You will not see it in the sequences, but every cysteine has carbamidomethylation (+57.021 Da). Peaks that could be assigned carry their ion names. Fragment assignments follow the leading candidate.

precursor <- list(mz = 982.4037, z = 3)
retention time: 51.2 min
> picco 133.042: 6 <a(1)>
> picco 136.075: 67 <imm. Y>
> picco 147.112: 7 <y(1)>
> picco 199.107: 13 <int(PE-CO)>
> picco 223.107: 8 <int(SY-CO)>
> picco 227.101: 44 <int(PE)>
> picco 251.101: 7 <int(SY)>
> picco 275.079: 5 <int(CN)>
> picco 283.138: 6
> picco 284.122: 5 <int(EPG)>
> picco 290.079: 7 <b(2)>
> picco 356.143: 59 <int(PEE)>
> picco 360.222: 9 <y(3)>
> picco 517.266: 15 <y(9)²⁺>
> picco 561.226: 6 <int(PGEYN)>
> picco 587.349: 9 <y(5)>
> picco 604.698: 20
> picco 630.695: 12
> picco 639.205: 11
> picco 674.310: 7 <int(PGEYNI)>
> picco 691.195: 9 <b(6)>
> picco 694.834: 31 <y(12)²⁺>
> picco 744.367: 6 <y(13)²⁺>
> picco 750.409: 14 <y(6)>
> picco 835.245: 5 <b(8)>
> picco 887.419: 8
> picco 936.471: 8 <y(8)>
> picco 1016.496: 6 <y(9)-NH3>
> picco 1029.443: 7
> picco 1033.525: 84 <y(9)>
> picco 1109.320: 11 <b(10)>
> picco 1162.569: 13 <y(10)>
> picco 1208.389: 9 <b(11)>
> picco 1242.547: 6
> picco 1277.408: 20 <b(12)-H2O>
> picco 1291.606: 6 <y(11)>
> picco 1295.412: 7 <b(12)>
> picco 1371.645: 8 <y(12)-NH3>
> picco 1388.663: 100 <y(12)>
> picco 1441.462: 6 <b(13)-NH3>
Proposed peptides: {"CEDNGDGSCNVSYVPEEPGEYNINVK": 0.90}
Chemical formula: C121H181N33O49S2
Calculated mass: 2944.2127 Da
Intensity explained: 90%
Precursor neutral mass: 2944.189 Da
Residues whose order the peaks leave open: C1-E2, D3-D6, G7-S8, C9-N10, G19-E20, N22-I23, N24-V25

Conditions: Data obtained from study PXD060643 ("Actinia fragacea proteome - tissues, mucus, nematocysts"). Organism of origin: Actinia fragacea. Recorded for this sample: extract: SDT buffer protein extract, trypsin digest. Proteolysis was carried out with trypsin. Instrument = Q Exactive HF.